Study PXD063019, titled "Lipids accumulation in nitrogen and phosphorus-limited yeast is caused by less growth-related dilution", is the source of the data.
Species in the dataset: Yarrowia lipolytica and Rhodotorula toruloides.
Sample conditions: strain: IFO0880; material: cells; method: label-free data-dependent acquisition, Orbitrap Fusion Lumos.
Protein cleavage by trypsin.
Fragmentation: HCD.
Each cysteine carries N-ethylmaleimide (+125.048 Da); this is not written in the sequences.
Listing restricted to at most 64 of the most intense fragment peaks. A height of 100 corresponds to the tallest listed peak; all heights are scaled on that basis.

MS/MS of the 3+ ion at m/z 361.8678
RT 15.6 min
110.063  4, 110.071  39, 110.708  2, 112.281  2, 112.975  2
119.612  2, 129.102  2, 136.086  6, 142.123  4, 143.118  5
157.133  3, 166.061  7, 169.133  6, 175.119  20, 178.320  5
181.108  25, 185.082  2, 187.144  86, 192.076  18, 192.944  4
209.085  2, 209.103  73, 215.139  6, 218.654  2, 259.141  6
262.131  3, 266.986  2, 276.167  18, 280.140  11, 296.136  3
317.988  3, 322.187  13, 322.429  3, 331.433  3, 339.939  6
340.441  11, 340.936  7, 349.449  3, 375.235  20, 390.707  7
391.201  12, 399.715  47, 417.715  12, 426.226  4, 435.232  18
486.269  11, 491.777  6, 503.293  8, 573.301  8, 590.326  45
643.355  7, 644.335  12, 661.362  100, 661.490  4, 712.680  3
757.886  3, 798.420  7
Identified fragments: H immonium 110.071, y1 175.119, internal AH-28 181.108, a2 187.144, internal AH 209.103, b2 215.139, y2-17 259.141, y2 276.167, internal AHA 280.140, internal HAS 296.136, internal LAH 322.187, y3 375.235, y7-18(2+) 390.707, y7-17(2+) 391.201, y7(2+) 399.715, y8-18(2+) 426.226, y8(2+) 435.232, y4-17 486.269, y9(2+) 491.777, y4 503.293, y5-17 573.301, y5 590.326, y6-18 643.355, y6-17 644.335, y6 661.362, y7 798.420
Top hit: TLAHASQVTR - very high, 99%
Mods: none
Calculated mass: 1082.5833 Da
Error: -1.6 ppm
Explained intensity: 81%
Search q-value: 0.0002
Observed mass: 1082.582 Da
Order not shown by the fragments: none